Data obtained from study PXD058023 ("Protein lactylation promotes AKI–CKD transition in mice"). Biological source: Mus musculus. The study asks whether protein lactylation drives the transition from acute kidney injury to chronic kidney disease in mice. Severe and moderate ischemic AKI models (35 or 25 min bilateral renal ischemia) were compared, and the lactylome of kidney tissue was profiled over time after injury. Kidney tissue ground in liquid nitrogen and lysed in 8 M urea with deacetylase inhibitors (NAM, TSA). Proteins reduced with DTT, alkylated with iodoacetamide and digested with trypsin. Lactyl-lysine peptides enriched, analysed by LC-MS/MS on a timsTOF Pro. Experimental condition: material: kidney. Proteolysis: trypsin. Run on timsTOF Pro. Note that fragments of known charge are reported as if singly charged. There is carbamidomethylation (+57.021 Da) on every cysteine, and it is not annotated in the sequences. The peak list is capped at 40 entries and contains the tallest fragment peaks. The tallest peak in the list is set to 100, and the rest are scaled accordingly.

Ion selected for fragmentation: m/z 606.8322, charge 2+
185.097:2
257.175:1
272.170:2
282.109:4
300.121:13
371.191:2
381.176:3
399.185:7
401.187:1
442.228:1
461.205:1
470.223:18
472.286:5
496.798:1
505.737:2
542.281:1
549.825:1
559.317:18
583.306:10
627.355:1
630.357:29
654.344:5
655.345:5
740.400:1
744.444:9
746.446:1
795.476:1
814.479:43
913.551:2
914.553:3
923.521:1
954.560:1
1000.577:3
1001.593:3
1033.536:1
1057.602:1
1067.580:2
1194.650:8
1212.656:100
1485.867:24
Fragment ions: y4 at 472.286; y5 +S at 559.317; y6 +A at 630.357; b5 at 583.306; b6 +A at 654.344; b7++ +S at 371.191; p at 1212.656
Candidate: K[+86.0368]PSPSASPTVR
Est. probability: 0.40
Could also be: none
Measured neutral mass: 1211.650 Da